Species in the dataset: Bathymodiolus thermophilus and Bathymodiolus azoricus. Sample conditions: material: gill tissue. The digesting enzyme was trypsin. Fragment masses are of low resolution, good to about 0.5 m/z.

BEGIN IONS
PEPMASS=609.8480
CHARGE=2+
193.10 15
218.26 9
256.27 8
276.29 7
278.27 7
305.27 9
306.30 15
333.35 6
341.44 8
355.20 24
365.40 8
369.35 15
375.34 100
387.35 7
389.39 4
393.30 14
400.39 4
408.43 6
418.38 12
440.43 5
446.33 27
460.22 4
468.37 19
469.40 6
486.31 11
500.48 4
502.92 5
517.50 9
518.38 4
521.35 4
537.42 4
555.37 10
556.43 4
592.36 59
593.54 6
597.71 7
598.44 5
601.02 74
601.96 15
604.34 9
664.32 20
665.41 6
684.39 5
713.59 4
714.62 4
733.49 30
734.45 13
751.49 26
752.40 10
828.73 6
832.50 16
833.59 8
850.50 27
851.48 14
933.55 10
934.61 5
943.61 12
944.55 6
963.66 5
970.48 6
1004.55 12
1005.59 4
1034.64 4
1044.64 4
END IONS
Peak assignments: 601.02 = precursor-H2O^2, 733.49 = y7-H2O, 850.50 = y8, 751.49 = y7, 664.32 = y6, 468.37 = b5, 832.50 = y8-H2O, 369.35 = b4, 851.48 = y8 13C, 734.45 = y7-H2O 13C, 943.61 = b10, 752.40 = y7 13C, 555.37 = b6, 833.59 = y8-H2O 13C, 341.44 = a4, 256.27 = b3, 276.29 = y2, 469.40 = b5 13C, 944.55 = b10 13C, 665.41 = y6 13C, 963.66 = y9, 440.43 = a5, 460.22 = y4, 537.42 = b6-H2O, 389.39 = y3, 556.43 = b6 13C, 1044.64 = b11, 1034.64 = y10
Rank 1: ALAIVSGM(+15.99)ALTR (very high)
Precursor error: +1.0 ppm; Matched intensity: 45%; Bond coverage: 9 of 11; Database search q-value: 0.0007; Observed mass: 1217.681 Da